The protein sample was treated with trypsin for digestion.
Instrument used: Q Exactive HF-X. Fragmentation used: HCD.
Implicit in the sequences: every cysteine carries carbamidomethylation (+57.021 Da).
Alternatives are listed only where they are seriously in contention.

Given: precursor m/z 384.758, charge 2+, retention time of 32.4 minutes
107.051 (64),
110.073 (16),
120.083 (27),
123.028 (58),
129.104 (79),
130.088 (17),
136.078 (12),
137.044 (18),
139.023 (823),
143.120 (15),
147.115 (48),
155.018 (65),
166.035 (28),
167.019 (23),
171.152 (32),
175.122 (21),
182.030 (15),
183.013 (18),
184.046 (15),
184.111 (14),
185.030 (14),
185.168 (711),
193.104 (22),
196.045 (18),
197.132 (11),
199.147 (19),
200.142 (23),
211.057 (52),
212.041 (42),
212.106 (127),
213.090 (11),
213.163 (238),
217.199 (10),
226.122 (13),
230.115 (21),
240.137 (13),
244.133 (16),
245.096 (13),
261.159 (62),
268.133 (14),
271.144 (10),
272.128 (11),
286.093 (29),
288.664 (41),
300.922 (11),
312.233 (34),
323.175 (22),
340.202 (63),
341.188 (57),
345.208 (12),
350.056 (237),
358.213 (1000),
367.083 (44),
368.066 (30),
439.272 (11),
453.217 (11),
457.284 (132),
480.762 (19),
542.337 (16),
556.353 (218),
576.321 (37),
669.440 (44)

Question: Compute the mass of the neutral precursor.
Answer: Applying (m/z − 1.00728) × 2 yields 767.501 Da.

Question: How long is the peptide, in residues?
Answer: A total of 7 residues.

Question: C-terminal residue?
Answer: K = lysine.

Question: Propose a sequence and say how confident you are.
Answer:
1) VIVVPNK | near certain, 99%

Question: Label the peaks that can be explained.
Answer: y1-H2O (129.104), y1-NH3 (130.088), y1 (147.115), internal VV-CO (171.152), internal PN-CO (184.111), a2 (185.168), internal VP (197.132), internal VV (199.147), internal PN (212.106), b2 (213.163), y2-NH3 (244.133), y2 (261.159), b3 (312.233), y3-H2O (340.202), y3-NH3 (341.188), y3 (358.213), y4-H2O (439.272), y4 (457.284), y5 (556.353), y6 (669.440)

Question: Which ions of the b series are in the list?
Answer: b2 and b3.

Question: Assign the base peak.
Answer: m/z: 358.213 | Ion: y3 | Description: the last 3 residues (PNK), charge 1+

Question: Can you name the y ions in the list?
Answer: y1, y2, y3, y4, y5 and y6.

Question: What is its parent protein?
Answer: Leucine--tRNA ligase (leuS, A0A2X0SDT2, Brochothrix thermosphacta), residues 792 to 798.